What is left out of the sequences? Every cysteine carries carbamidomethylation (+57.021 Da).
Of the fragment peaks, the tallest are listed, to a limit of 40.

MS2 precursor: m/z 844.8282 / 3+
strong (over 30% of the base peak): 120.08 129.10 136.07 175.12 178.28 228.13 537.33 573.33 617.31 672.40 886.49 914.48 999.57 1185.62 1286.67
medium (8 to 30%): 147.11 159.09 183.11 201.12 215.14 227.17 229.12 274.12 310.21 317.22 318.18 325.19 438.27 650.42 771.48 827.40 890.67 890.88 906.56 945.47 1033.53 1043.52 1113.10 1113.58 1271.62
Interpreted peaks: [(147.11, "y1"), (317.22, "y3"), (573.33, "y5"), (672.40, "y6"), (771.48, "y7"), (886.49, "y8"), (999.57, "y9"), (1185.62, "y11"), (1286.67, "y12"), (228.13, "b2"), (325.19, "b3"), (438.27, "b4"), (537.33, "b5"), (650.42, "b6"), (129.10, "y1-H2O"), (310.21, "internal PLV")]
Rank 1: LNPLVLLLDAALTGELDVVQQAVK, 99%
Modifications: none
Monoisotopic mass: 2531.4574 Da
Mass error: +2.1 ppm
Bond coverage: 14 of 23
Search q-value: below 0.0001
From protein: RelA-associated inhibitor (Ppp1r13l, Q5I1X5)
Precursor neutral mass: 2531.463 Da
Order not shown by the fragments: L1-N2, L7-L12, G14-E15, A22-V23

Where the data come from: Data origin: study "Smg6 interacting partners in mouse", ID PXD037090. The material is from Mus musculus. The study asks how the NMD endonuclease SMG6 acts in male germ cells and whether it links to the chromatoid body and the piRNA pathway. Testis lysates from adult mice were immunoprecipitated with anti-SMG6, anti-SMG7 or rabbit IgG control, and the bound proteins were identified by mass spectrometry. The sample: material: chromatoid body from testis; genotype: Smg6 germ-cell conditional knockout (Ngn3-Cre); extract: DDX4 immunoprecipitation (chromatoid body isolation). The peptides come from proteins digested with trypsin. Acquisition details: instrument LTQ Orbitrap Elite, fragmentation HCD.